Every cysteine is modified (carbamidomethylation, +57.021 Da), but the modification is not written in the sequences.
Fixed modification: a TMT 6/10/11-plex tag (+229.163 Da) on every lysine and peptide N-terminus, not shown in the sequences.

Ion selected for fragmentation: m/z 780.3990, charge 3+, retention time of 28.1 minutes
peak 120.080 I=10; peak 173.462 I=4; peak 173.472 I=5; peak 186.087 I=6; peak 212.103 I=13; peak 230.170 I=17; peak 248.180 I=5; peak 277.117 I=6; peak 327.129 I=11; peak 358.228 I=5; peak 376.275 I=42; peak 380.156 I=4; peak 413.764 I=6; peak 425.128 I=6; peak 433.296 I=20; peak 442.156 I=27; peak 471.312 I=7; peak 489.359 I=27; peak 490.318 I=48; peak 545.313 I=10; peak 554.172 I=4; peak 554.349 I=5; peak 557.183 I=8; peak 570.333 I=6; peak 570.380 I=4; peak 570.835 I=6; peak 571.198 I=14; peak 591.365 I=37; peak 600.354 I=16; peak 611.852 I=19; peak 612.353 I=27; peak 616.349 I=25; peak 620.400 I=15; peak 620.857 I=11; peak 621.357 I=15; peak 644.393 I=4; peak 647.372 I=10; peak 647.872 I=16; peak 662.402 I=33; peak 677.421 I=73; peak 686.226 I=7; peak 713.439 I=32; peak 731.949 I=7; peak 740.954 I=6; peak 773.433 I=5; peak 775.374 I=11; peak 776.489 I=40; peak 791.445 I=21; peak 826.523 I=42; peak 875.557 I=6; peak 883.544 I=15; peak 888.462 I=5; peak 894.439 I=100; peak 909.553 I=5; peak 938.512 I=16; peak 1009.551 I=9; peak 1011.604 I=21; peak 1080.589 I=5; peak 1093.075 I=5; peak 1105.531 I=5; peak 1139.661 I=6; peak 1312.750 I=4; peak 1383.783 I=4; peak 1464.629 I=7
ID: DSLAYDPNDDEVVGMIK (prob. 99%)
PTMs: only the fixed ones; Molecular formula: C96[13C]8H165N21[15N]2O35S; Monoisotopic mass: 2338.1768 Da; Precursor error: -0.7 ppm; Explained intensity: 42%; Bonds covered: 10 of 16; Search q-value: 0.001; From protein: Nifu-like protein (CTHT_0002160, G0RZ94); Protein positions: 207-223; Protein's organism: Chaetomium thermophilum; Neutral mass: 2338.175 Da; Order not shown by the fragments: D1-L3, Y5-D6, P7-N8, D9-E11
Peak labels:
ion	m/z
y1	376.275
y2	489.359
y3	620.400
y4	677.421
y5	776.489
y6	875.557
b3	545.313
b4	616.349
b6	894.439
b8	1105.531
b11	1464.629
internal DPN	327.129
internal DPND	442.156
internal PNDDE	571.198
whole tag	230.170

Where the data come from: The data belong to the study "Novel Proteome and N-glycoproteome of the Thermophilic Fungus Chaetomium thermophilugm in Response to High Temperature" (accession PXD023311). Derived from Thermochaetoides thermophila. Conditions of this sample: strain: CGMCC 3.17990; material: mycelium; medium: CCM medium; time: 3 days growth; temperature: 30, 50 and 55 °C mixed in one TMT set; fraction: 5. Digestion enzyme: trypsin. Setup: Q Exactive Plus, HCD.